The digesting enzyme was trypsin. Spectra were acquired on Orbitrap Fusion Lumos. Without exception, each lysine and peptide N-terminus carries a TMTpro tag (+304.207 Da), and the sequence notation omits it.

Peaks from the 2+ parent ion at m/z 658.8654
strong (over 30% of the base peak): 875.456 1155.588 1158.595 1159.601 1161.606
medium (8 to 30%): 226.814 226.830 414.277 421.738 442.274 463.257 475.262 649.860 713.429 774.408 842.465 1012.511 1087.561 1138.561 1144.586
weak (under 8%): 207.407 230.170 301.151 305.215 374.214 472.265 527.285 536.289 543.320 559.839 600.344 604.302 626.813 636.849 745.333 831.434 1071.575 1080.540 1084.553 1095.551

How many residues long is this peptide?
It contains 9 residues.

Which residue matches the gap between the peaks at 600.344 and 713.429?
Taking the difference yields 113.085, in agreement with leucine or isoleucine (L/I), residue mass 113.084.

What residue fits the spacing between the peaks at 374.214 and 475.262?
Gap 101.048: threonine (T), residue mass 101.048.

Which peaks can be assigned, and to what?
y3 +QAR 374.214
y4 +T 475.262
y5 +E 604.302
y7 +GL 774.408
y8 +T 875.456
b1 +H 442.274
b2 +T 543.320
b3 +G 600.344
b4 +L 713.429
b5 +E 842.465
b5++ 421.738
b6++ +T 472.265
b7 +Q 1071.575
b7++ 536.289
b6-H2O++ 463.257
b7-H2O++ 527.285
a1 414.277
prec-H2O++ 649.860
TQA internal 301.151
tag ion 305.215

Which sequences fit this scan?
{"HTGLETQAR": "99%"}

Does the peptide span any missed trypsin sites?
No site was missed.

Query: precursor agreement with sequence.
The m/z calculates to 658.8657, so the error is -0.5 ppm.

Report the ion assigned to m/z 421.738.
The peak at m/z 421.738 belongs to b5++, i.e. the first 5 residues (HTGLE), charge 2+.